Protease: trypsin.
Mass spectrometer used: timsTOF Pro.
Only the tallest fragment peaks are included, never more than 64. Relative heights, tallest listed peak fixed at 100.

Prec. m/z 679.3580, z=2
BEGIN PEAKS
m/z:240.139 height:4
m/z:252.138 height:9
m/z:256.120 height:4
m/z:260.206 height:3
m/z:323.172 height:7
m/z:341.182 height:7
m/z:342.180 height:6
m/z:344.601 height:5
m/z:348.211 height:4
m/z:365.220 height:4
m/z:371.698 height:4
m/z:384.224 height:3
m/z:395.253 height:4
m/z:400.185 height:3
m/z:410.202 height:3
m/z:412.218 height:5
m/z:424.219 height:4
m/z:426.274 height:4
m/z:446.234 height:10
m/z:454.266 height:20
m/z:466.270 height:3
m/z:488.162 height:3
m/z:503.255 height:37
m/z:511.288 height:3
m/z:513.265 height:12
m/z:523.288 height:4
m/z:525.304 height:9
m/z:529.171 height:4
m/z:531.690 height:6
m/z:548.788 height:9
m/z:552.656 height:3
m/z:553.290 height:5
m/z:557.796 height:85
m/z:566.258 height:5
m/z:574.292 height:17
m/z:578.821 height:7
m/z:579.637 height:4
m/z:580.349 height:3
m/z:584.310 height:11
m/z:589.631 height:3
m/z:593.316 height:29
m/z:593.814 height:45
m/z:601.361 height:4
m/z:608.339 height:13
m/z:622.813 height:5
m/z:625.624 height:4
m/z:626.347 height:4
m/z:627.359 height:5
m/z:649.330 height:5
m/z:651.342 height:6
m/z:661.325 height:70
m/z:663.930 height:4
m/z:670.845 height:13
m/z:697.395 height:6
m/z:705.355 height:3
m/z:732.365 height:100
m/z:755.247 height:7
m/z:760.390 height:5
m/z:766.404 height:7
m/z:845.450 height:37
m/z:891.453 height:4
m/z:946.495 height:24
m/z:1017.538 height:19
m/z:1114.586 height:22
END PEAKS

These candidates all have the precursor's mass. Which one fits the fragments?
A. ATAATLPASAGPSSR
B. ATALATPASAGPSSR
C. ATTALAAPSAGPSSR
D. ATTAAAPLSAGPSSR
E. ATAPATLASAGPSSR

Candidate E. b and y ions matched in the spectrum: 10 for A, 10 for B, 6 for C, 7 for D and 16 for E.

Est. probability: 0.99
Peak identities:
* 446.234 = y4
* 503.255 = y5
* 574.292 = y6
* 661.325 = y7
* 732.365 = y8
* 845.450 = y9
* 946.495 = y10
* 1017.538 = y11
* 1114.586 = y12
* 557.796 = y12++
* 593.316 = y13++
* 341.182 = b4
* 412.218 = b5
* 513.265 = b6
* 626.347 = b7
* 697.395 = b8
* 548.788 = y12-H2O++
* 584.310 = y13-H2O++
* 323.172 = b4-H2O
* 608.339 = b7-H2O
* 766.404 = b9-H2O
* 384.224 = a5
* 670.845 = p-NH3++
* 454.266 = internal-PATLA